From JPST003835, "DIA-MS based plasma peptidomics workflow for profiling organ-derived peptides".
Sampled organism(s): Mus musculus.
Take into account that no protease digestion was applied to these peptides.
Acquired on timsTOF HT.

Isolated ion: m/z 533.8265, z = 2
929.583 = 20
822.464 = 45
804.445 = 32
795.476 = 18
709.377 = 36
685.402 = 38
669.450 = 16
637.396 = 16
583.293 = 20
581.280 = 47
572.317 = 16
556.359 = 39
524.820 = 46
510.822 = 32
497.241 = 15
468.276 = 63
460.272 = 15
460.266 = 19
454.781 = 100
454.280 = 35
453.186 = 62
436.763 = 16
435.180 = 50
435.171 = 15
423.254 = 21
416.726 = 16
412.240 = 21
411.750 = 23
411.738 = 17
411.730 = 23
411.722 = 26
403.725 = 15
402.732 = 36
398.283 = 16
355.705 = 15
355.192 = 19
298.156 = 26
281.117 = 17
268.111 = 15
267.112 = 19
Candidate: HEWKKLIL
Reliability: 99%
Chemical formula: C52H83N13O11
Monoisotopic mass: 1065.6335 Da
Error: +4.6 ppm
Order not fixed by the main ion series: none
Marked peaks: b2 267.112, b5^2+ 355.192, b6-18^2+ 402.732, b6^2+ 411.738, b3-18 435.180, b3 453.186, b7^2+ 468.276, precursor-18^2+ 524.820, int(WKKL) 556.359, int(EWKK) 572.317, b4 581.280, b5 709.377, b6-18 804.445, b6 822.464, y7 929.583